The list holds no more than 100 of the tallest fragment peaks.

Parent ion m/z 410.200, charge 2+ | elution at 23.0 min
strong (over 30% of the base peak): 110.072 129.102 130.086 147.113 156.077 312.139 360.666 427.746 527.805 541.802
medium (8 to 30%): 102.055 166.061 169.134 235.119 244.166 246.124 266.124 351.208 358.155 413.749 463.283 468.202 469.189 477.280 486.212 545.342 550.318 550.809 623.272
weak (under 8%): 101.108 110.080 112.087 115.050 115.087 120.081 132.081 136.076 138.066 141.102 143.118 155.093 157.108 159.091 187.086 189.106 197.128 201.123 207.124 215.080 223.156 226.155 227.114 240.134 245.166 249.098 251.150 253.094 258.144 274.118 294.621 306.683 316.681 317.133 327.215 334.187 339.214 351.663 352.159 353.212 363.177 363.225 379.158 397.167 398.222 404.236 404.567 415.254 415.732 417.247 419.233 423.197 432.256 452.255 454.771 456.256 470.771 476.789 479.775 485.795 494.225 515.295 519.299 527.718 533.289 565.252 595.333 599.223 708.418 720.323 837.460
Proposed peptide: VPHQMAH (0.99)
Mods: none | Calculated monoisotopic mass: 818.3857 Da | Intensity explained: 33% | Measured neutral mass: 818.385 Da | Termini: one end was not made by the enzyme
Marked peaks: imm H = 110.072; y1-H2O+ = 138.066; y1+ = 156.077; a2+ = 169.134; b2+ = 197.128; y2+ = 227.114; y5++ = 312.139; b3+ = 334.187; y3+ = 358.155; y6++ = 360.666; PHQ internal = 363.177; HQM internal = 397.167; y4-H2O+ = 468.202; y4-NH3+ = 469.189; y4+ = 486.212; PHQMA internal = 565.252; y5+ = 623.272; y6+ = 720.323

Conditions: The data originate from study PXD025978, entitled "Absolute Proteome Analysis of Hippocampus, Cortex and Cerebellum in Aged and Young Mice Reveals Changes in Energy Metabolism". The sample was obtained from Mus musculus. Experimental condition: strain: C57BL/10J; extract: SDS lysate, MED FASP LysC and trypsin digest. The enzyme used for digestion was trypsin. Which instrument and fragmentation? Q Exactive HF and HCD.